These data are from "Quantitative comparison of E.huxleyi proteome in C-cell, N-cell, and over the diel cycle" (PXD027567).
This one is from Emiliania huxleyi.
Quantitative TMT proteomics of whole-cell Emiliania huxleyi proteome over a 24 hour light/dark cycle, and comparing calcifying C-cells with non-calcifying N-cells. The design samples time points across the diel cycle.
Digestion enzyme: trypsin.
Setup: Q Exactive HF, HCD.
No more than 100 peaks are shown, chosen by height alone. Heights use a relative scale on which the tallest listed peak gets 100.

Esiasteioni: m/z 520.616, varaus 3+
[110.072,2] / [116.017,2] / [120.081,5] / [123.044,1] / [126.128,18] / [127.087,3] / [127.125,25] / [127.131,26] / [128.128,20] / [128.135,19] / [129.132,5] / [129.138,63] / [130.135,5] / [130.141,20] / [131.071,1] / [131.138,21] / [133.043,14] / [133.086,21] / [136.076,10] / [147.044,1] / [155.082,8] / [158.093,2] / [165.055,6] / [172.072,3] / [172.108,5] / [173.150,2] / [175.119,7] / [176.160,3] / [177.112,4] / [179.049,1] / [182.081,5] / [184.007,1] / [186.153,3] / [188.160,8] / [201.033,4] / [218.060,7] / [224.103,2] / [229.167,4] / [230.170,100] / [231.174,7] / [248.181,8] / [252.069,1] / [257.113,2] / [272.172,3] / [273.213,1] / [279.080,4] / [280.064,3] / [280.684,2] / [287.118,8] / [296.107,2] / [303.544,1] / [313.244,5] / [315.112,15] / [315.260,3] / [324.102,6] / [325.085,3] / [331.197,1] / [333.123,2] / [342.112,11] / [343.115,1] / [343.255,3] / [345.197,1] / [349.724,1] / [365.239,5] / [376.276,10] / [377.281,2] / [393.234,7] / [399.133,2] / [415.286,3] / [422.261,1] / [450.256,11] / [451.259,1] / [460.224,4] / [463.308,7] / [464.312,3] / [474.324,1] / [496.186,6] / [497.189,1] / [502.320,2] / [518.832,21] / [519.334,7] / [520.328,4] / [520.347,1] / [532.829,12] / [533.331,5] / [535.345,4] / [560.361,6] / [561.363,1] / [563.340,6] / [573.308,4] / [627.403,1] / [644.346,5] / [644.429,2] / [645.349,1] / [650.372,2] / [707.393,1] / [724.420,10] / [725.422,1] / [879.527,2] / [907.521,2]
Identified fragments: y1+ +Y = 182.081, y2+ +C(+57.02) = 342.112, y3+ +G = 399.133, y4+ +P = 496.186, b1+ +(+229.16)-Y = 393.234, b2+ +G = 450.256, b3+ +L = 563.340, b4+ +S = 650.372, b5+ +G = 707.393, b6++ +K(+229.16) = 532.829, y2-H2O+ = 324.102, a1+ = 365.239, a2+ = 422.261, a3+ = 535.345, immonium C(cam) = 133.043, immonium Y = 136.076, cleaved tag = 230.170, tag reporter = 126.128, tag reporter = 127.125, tag reporter = 127.131, tag reporter = 128.128, tag reporter = 128.135, tag reporter = 129.132, tag reporter = 129.138, tag reporter = 130.135, tag reporter = 130.141, tag reporter = 131.138, cleaved tag M+1 = 231.174, y2+ M+1 = 343.115, b2+ M+1 = 451.259, y4+ M+1 = 497.189, b6++ M+1 = 533.331
ID: (+229.16)-YGLSGK(+229.16)PGC(+57.02)Y 99%
Molecular formula: C65[13C]8H112N14[15N]2O19S | Precursor neutral mass: 1558.826 Da | Residues whose order the peaks leave open: none